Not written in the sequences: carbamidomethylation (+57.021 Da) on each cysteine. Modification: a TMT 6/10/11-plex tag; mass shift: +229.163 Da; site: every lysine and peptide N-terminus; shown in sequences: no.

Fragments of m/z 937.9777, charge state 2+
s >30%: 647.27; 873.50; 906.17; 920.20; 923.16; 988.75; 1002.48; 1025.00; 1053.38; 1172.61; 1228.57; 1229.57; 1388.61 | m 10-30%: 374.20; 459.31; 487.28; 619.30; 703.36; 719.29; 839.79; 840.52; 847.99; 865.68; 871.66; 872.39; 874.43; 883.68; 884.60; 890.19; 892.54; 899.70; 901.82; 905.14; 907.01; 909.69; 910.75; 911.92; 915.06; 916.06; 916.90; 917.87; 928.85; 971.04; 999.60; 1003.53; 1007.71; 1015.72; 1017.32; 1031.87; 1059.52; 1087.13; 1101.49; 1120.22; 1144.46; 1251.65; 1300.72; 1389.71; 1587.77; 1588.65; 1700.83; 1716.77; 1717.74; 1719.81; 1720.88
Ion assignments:
- 374.20: b2
- 459.31: a3
- 487.28: b3
- 619.30: a4
- 647.27: b4
- 703.36: y7
- 873.50: y9
- 874.43: y9 iso1
- 928.85: precursor-H2O²⁺
- 1002.48: y10 or b7
- 1059.52: b8
- 1172.61: b9
- 1228.57: y12
- 1300.72: b11
- 1388.61: y13
- 1389.71: y13 iso1
- 1587.77: b14
- 1588.65: b14 iso1
- 1700.83: b15
First choice: GSICPEEGIGAGTELR (confidence 99%)
Mods: only the fixed ones
Chemical formula: C75[13C]4H132N21[15N]O28S
Theoretical neutral mass: 1873.9407 Da
Precursor error: +0.1 ppm
Cleavages seen: 9 of 15
Source protein: Matrilin-4 (Matn4, O89029)
Position in protein: 565-580
Organism: Mus musculus
Precursor neutral mass: 1873.941 Da

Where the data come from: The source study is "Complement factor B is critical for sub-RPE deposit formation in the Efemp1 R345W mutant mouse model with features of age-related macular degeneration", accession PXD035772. This one is from Mus musculus. The protease used was trypsin. The fragmentation method was CID, and the measurements were made on Orbitrap Fusion Lumos. Low-resolution MS/MS; allow 0.5 m/z on fragment masses.